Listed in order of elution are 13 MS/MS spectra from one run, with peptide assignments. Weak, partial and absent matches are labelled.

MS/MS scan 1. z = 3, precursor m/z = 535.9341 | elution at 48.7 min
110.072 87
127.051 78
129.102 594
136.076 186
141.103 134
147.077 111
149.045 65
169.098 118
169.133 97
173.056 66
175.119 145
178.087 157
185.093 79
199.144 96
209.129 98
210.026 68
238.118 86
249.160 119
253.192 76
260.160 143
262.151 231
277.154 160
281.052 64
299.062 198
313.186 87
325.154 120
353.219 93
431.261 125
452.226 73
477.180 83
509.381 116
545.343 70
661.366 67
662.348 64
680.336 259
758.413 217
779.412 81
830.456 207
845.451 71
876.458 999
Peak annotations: {"136.076": "Imm-Y", "173.056": "b2", "175.119": "y1", "313.186": "internal-SKP", "452.226": "y3", "680.336": "y5", "779.412": "y6", "876.458": "y7"}
Candidates:
1. GDSPASSKPVS[Formyl]INYR (confidence 40%)
2. another sequence or form (confidence 60%)

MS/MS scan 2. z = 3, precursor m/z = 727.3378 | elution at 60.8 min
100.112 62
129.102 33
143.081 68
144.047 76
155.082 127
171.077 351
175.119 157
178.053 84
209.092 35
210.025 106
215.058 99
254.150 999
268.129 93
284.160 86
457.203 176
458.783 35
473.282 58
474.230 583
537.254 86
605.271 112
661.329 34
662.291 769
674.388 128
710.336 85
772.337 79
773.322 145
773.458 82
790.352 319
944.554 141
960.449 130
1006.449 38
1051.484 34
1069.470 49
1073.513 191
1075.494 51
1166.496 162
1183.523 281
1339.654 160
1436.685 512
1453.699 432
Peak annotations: {"175.119": "y1", "268.129": "internal-GPP[Oxidation]", "284.160": "internal-P[Oxidation]GL", "457.203": "y4-NH3", "474.230": "y4", "537.254": "y10^2", "605.271": "y5", "662.291": "y6", "772.337": "y7-H2O", "773.322": "y7-NH3", "790.352": "y7", "960.449": "y9", "1006.449": "b13", "1073.513": "y10"}
Candidates:
1. GAAGPP[Oxidation]GPP[Oxidation]GSAGTP[Oxidation]GLQGMP[Oxidation]GER (confidence 30%)
2. another sequence or form (confidence 70%)

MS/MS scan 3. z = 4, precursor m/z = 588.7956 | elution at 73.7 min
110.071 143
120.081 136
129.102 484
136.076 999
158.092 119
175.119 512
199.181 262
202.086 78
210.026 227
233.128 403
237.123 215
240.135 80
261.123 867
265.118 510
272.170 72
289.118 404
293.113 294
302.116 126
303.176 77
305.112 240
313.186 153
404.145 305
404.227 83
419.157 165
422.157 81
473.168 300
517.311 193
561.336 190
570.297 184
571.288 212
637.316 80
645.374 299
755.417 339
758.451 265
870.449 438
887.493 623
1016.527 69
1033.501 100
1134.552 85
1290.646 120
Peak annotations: {"110.071": "Imm-H", "136.076": "Imm-Y", "158.092": "y1-NH3", "175.119": "y1", "561.336": "y5", "637.316": "y12-NH3^2", "755.417": "y7", "870.449": "y8", "1033.501": "y9", "1134.552": "y10", "1290.646": "y12"}
Candidates:
1. KYSQGNVS[Formyl]AVGVTYDGHTALTR (confidence 15%)
2. KYS[Formyl]QGNVSAVGVTYDGHTALTR (confidence 15%)
3. another sequence or form (confidence 70%)

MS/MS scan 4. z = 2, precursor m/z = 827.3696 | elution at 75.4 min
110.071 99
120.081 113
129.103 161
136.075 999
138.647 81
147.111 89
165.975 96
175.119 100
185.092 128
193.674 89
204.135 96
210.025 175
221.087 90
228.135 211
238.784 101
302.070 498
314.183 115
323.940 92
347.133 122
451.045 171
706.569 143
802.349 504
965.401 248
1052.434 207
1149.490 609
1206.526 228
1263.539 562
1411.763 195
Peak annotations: {"136.075": "Imm-Y", "175.119": "y1", "185.092": "internal-PS", "228.135": "b3", "802.349": "y8", "965.401": "y9", "1052.434": "y10", "1149.490": "y11", "1206.526": "y12", "1263.539": "y13"}
Candidates:
1. GGLYGGPSYCGAPTSQ[-17.0265]R (confidence 35%)
2. another sequence or form (confidence 65%)

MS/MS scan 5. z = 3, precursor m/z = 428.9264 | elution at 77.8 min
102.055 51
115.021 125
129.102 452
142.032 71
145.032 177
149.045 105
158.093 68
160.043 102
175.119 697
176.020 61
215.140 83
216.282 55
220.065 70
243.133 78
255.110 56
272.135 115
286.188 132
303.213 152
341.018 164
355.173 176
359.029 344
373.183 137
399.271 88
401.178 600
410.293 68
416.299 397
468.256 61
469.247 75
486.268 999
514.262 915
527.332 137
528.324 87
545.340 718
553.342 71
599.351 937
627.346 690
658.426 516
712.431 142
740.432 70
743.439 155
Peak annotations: nothing assigned
Candidates: no peptide assigned

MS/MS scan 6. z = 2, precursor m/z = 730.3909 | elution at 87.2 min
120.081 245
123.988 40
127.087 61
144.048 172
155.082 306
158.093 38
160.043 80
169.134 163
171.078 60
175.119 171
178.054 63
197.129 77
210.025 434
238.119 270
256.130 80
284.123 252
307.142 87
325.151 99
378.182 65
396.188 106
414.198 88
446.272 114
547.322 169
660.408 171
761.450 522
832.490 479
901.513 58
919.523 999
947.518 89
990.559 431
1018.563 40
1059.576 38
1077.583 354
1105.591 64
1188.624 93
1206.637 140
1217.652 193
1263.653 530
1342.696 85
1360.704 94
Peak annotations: {"127.087": "internal-PG-CO", "155.082": "internal-PG", "158.093": "y1-NH3", "169.134": "a2", "175.119": "y1", "197.129": "b2", "284.123": "internal-PGT[Formyl]", "446.272": "y4", "547.322": "y5", "660.408": "y6", "761.450": "y7", "832.490": "y8", "901.513": "y9-H2O", "919.523": "y9", "990.559": "y10", "1059.576": "y11-H2O", "1077.583": "y11", "1188.624": "y12-H2O", "1206.637": "y12", "1263.653": "y13", "1342.696": "y14-H2O", "1360.704": "y14"}
Candidates:
1. VPGT[Formyl]SASATLTGLTR (confidence 70%)
2. VPGTS[Formyl]ASATLTGLTR (confidence 20%)

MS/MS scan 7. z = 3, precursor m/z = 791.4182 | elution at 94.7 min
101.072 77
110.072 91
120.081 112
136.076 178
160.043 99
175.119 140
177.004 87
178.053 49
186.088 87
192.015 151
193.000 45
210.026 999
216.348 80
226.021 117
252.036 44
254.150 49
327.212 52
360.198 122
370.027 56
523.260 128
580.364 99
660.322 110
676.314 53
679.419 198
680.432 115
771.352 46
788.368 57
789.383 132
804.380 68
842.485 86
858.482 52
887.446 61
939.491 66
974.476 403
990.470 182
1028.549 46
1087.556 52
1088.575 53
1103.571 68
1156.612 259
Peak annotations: nothing assigned
Candidates: no confident match

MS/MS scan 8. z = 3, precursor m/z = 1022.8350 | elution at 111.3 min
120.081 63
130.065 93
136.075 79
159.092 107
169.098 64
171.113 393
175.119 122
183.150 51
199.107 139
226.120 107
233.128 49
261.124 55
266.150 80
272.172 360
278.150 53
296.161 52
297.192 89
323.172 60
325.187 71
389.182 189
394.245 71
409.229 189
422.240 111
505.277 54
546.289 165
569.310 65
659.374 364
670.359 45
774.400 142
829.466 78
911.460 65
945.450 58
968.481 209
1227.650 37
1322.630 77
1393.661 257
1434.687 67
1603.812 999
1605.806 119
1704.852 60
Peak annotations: {"120.081": "Imm-F", "136.075": "Imm-Y", "159.092": "Imm-W", "169.098": "internal-PA", "171.113": "a2", "175.119": "y1", "199.107": "b2", "226.120": "internal-PAG", "266.150": "internal-PPA", "272.172": "y2", "278.150": "b3-H2O", "296.161": "b3", "323.172": "internal-PPAG", "325.187": "internal-PAGV", "409.229": "y3", "422.240": "internal-PPAGV", "505.277": "b6-H2O", "546.289": "y4", "569.310": "internal-PPAGVF", "659.374": "y5", "670.359": "b7", "774.400": "y6", "911.460": "y7", "968.481": "y8", "1322.630": "y12", "1393.661": "y13", "1434.687": "y27^2", "1603.812": "y15", "1704.852": "y16"}
Candidates:
1. TPPAGVFYQGWSATPIAN[Ammonia-loss]GSLGHDIHHPR (confidence 70%)
2. another sequence or form (confidence 30%)

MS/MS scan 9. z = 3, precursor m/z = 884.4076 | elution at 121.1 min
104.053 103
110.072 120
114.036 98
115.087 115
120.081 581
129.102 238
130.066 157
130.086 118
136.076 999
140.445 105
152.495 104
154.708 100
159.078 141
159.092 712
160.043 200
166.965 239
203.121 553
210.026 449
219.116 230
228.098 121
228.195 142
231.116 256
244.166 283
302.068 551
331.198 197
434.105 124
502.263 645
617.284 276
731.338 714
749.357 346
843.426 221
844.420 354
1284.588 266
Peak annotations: {"104.053": "Imm-M", "120.081": "Imm-F", "129.102": "y1-H2O", "130.086": "y1-NH3", "136.076": "Imm-Y", "159.078": "internal-SA", "219.116": "a2", "244.166": "y2", "331.198": "y3", "502.263": "y5", "617.284": "y6", "731.338": "y7", "844.420": "y8"}
Candidates:
1. M[+15.9949]VFTSSADGGSYICTGTLLNN[+0.9840]GNSPK (confidence 60%)
2. another sequence or form (confidence 40%)

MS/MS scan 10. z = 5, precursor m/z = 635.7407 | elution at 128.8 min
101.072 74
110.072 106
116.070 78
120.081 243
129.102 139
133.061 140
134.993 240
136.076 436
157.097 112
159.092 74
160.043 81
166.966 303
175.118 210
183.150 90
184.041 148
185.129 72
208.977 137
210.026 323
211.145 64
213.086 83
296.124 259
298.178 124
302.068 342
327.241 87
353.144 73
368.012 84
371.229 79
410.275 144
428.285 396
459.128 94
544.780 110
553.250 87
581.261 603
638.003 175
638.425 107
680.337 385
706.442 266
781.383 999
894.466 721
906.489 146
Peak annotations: {"110.072": "Imm-H", "129.102": "internal-GV-CO", "157.097": "internal-GV", "159.092": "Imm-W", "175.118": "y1", "211.145": "b2-NH3", "213.086": "internal-PD", "298.178": "internal-VTP", "327.241": "b3", "371.229": "internal-TGVL", "410.275": "b4-H2O", "428.285": "b4", "581.261": "y4", "638.425": "b6", "680.337": "y5", "781.383": "y6", "894.466": "y7", "906.489": "b17^2"}
Candidates:
1. KVVTPLSPPTNLHLEANPDTGVLTVSW[Trp->Kynurenin]ER (confidence 40%)
2. another sequence or form (confidence 60%)

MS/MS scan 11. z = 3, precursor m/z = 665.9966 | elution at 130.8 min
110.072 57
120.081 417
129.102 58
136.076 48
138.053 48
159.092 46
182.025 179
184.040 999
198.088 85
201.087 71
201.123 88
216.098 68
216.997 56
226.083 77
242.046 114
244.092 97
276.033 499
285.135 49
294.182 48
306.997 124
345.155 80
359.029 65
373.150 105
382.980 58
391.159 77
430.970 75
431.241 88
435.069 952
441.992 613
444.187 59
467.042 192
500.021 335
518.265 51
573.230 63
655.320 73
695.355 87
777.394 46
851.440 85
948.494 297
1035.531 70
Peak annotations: {"110.072": "Imm-H", "120.081": "Imm-F", "129.102": "y1-H2O", "136.076": "Imm-Y", "216.098": "a2", "226.083": "b2-H2O", "244.092": "b2", "294.182": "y2", "373.150": "b3-H2O", "391.159": "b3", "431.241": "y3", "444.187": "b4-H2O", "518.265": "y9^2", "573.230": "b5-H2O", "655.320": "internal-PGVTYH", "695.355": "y5", "777.394": "y6-NH3", "851.440": "y7", "948.494": "y8", "1035.531": "y9"}
Candidates:
1. NT[Formyl]FAEVTGLSPGVTYHFK (confidence 25%)
2. [Formyl]-NTFAEVTGLSPGVTYHFK (confidence 10%)
3. another sequence or form (confidence 65%)

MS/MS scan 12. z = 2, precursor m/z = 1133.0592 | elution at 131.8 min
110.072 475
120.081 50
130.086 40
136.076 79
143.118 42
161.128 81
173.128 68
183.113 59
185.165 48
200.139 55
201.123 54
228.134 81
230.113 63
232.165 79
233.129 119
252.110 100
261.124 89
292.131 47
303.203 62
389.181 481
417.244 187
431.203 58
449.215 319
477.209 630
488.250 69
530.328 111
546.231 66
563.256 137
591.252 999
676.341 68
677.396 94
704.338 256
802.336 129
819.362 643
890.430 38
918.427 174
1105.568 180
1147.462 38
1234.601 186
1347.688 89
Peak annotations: {"110.072": "Imm-H", "120.081": "Imm-F", "136.076": "Imm-Y", "918.427": "y7", "1234.601": "b10", "1347.688": "b11"}
Candidates:
1. VHFCYDVRTLIDLDDQ[+0.9840]RR (confidence 30%)
2. another sequence or form (confidence 70%)

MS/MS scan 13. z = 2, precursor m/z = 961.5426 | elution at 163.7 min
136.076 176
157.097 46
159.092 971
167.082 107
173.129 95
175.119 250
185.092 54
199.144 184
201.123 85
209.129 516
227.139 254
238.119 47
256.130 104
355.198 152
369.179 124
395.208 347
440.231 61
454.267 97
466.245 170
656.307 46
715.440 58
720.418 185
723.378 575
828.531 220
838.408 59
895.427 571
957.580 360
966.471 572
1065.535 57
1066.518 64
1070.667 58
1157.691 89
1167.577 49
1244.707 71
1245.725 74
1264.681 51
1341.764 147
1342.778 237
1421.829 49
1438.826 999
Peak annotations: {"157.097": "internal-PS-CO", "159.092": "Imm-W", "167.082": "internal-PS-H2O", "173.129": "internal-SI-CO", "175.119": "y1", "185.092": "internal-PS", "199.144": "a2", "201.123": "internal-SI", "209.129": "b2-H2O", "227.139": "b2", "369.179": "internal-PPSS", "395.208": "b3-H2O", "466.245": "b4-H2O", "715.440": "y6", "828.531": "y7", "957.580": "y8", "1070.667": "y9", "1157.691": "y10", "1244.707": "y11", "1341.764": "y12", "1342.778": "y12 iso1", "1438.826": "y13"}
Candidates:
1. [Delta:H(2)C(2)]-VTWAPPSSIELTNLLVR (confidence 75%)
2. another sequence or form (confidence 25%)

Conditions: The proteins underwent trypsin digestion. The experiment used Q Exactive HF as its mass spectrometer.